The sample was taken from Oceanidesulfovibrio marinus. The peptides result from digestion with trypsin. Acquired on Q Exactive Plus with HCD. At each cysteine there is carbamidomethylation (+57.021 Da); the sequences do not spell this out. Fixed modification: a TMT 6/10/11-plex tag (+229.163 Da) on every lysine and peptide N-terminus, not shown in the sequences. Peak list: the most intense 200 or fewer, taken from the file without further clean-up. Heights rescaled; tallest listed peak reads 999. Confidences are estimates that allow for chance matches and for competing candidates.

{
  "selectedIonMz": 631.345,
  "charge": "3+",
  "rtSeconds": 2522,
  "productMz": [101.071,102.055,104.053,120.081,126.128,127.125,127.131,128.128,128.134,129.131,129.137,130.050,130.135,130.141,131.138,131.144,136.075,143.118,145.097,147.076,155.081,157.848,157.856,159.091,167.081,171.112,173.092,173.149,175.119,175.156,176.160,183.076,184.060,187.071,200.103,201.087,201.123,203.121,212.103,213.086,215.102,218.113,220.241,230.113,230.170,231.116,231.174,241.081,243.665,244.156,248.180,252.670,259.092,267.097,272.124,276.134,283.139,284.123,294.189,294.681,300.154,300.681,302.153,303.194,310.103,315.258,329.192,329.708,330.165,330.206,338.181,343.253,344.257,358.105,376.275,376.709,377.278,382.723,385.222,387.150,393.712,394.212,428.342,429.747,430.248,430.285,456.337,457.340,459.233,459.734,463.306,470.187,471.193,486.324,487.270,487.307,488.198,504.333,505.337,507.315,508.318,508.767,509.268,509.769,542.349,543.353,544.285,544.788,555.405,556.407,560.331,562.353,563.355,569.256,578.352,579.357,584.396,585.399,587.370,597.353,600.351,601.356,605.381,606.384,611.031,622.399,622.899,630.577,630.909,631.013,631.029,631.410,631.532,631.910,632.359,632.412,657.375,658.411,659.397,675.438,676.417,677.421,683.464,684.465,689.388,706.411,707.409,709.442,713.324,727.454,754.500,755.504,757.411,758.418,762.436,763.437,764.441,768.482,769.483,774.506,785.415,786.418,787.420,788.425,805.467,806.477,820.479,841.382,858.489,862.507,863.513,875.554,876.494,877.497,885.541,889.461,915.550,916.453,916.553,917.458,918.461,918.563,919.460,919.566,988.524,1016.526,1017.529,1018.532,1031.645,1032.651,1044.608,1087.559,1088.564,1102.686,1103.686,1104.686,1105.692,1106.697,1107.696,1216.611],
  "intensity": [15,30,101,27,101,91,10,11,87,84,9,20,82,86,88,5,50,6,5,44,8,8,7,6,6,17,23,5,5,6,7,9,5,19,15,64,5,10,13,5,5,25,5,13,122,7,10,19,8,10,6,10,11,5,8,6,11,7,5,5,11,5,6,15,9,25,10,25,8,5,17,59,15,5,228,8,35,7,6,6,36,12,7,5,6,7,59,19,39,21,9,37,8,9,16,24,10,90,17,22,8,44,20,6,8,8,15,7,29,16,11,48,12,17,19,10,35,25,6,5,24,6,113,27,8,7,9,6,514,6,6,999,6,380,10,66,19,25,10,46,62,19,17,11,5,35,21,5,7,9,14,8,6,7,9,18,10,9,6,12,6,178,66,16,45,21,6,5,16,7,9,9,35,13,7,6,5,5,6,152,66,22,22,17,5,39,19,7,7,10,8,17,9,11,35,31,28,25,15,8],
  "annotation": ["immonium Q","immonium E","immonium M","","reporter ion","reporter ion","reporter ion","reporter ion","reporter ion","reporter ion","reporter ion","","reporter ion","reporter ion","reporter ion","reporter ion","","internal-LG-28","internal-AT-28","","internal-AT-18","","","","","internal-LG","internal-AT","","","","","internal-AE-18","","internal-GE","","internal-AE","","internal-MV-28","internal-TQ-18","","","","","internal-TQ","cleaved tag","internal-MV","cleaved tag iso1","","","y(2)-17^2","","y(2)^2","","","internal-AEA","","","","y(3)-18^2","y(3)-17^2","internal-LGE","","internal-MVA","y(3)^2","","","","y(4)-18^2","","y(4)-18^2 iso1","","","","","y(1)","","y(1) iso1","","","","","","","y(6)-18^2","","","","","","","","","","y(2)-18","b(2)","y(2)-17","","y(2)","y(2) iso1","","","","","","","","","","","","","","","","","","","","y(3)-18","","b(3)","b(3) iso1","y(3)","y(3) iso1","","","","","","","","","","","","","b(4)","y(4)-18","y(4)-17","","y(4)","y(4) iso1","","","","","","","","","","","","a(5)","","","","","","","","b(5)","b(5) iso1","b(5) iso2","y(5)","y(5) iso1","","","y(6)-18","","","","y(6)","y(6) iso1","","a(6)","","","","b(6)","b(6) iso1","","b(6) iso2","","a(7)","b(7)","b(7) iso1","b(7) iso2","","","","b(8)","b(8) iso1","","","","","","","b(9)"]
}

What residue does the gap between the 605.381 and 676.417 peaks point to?
gap=71.036; residue=alanine (A); residue mass=71.037

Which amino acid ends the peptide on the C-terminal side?
Lysine, i.e. K.

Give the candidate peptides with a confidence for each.
EQLGEMVAEATQK, 0.99

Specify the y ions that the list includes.
y1, y2, y3, y4, y5 and y6.

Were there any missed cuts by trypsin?
No.

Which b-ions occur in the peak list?
b2, b3, b4, b5, b6, b7, b8 and b9.